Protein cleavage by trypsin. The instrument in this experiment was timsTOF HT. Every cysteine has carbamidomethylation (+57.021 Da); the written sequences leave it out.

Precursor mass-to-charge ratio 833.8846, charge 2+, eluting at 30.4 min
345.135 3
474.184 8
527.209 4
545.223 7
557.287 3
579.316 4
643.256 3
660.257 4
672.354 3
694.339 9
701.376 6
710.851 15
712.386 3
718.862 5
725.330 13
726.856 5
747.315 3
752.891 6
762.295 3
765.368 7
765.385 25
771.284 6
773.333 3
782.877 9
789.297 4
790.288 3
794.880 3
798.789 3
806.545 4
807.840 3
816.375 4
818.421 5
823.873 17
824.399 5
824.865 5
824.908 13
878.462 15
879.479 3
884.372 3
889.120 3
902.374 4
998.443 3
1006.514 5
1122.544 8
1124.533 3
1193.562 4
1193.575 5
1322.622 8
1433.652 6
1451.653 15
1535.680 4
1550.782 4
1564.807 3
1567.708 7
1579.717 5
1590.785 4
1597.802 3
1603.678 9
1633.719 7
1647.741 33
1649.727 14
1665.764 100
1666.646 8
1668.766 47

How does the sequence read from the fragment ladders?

Neutral mass 1665.755 Da (precursor m/z 833.8846, 2+).

y ions: C-terminus first, starting mass water plus a proton (19.018):
y? 579.316: +560.298 = unidentified residues
y? 694.339: +115.023 = D
y? 765.385: +71.046 = A
y? 878.462: +113.077 = L/I
y? 1122.544: +244.082 = possibly D + E, or M(+15.99) + P
y? 1193.575: +71.031 = A
y? 1322.622: +129.047 = E
y? 1451.653: +129.031 = E
y? 1579.717: +128.064 = Q
Last y -> MH+ (whole peptide): 87.04 = S

We read the b series from the N-terminus, starting from a proton (1.007):
b? 345.135: +344.128 = unidentified residues
b? 474.184: +129.049 = E
b? 545.223: +71.039 = A
b? 660.257: +115.034 = D
b? 789.297: +129.040 = E
b? 902.374: +113.077 = L/I

Combined: SQEEADELAD<560.298>. These steps give only the mass of each gap. I and L are not distinguished.

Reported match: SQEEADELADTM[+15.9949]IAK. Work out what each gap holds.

TM[+15.9949]IAK weighs 560.299, for the gap of 560.298.
Peptide mass: 1665.740 Da (calculated).

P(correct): 0.99
Matched peaks:
- 345.135: b3
- 474.184: b4
- 527.209: b5-H2O
- 545.223: b5
- 579.316: y5
- 660.257: b6
- 694.339: y6
- 765.385: y7
- 771.284: b7-H2O
- 789.297: b7
- 824.865: precursor-H2O²⁺
- 878.462: y8
- 884.372: b8-H2O
- 902.374: b8
- 1122.544: y10
- 1193.575: y11
- 1322.622: y12
- 1433.652: y13-H2O
- 1451.653: y13
- 1579.717: y14